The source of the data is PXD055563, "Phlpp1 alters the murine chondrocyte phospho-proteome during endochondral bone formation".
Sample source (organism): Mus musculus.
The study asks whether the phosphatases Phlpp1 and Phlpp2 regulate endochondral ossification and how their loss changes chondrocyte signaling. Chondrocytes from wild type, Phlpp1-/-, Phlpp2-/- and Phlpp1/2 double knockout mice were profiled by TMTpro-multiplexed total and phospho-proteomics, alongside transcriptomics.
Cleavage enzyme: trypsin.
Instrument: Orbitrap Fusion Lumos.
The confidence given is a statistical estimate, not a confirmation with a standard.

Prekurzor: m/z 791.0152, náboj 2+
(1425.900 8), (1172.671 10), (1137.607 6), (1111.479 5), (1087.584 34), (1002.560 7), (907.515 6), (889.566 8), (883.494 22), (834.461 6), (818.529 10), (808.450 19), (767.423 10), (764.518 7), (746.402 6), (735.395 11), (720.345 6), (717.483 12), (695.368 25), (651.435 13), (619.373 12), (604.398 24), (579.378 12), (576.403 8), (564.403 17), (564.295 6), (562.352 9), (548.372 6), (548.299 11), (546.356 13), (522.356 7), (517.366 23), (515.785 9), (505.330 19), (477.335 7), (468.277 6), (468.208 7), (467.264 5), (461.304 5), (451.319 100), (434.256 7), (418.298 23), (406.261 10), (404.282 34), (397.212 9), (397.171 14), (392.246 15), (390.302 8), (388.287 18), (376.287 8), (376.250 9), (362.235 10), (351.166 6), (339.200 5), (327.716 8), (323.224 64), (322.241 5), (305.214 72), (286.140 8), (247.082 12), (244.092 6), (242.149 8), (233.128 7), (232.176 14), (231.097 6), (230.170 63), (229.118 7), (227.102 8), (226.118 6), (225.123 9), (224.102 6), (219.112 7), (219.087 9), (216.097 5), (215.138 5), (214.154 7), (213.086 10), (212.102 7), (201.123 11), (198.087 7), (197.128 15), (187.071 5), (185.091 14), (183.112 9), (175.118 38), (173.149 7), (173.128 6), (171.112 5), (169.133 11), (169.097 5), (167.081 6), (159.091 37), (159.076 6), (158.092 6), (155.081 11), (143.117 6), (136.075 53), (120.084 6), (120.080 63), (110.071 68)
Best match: [+304.2071]-SLVLTALQK[+304.2071]
Conf.: 99%
Also possible: none close
Formula: C60[13C]14H131N13[15N]4O19 | Calculated mass: 1580.0158 Da | Precursor error: +0.0 ppm | Intensity explained: 20% | Bond coverage: 8 of 8 | Organism: Mus musculus | Precursor neutral mass: 1580.016 Da | Order not fixed by the main ion series: none
Explained peaks: 451.32 y(1) +K[+304.2071], 579.38 y(2) +Q, 392.25 b(1) +[+304.2071]-S, 505.33 b(2) +L, 604.40 b(3) +V, 717.48 b(4) +L, 818.53 b(5) +T, 889.57 b(6) +A, 562.35 y(2)-NH3, 477.34 a(2), 576.40 a(3), 305.21 whole tag